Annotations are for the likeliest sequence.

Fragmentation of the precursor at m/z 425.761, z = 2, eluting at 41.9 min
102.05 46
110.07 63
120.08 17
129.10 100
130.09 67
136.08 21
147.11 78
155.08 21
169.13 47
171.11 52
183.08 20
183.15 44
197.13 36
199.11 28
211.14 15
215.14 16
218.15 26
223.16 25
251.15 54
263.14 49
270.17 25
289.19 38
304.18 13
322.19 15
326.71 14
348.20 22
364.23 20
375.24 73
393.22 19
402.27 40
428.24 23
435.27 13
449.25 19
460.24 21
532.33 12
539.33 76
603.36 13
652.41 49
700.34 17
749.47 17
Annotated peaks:
ion	m/z
y_1-H2O	129.10
y_1	147.11
y_5	539.33
y_7²⁺	375.24
y_1-NH3	130.09
Imm-H	110.07
internal LH	251.15
a_2	171.11
y_6	652.41
internal PL-CO	183.15
y_4	402.27
y_3	289.19
b_2	199.11
y_2	218.15
internal LH-CO	223.16
y_5²⁺	270.17
internal PLH	348.20
internal LHI	364.23
internal HIAA	393.22
b_4	449.25
y_7	749.47
internal HIA	322.19
internal PL	211.14
y_6²⁺	326.71
internal LHIA	435.27
internal PLHIAA	603.36
internal PLHIA	532.33
Possible peptides:
1. TPLHIAAK | 0.99
Monoisotopic mass: 849.5072 Da
Intensity explained: 75%
Order not fixed by the main ion series: none

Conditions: The digest was prepared with trypsin. Instrument: Orbitrap Exploris 480, HCD.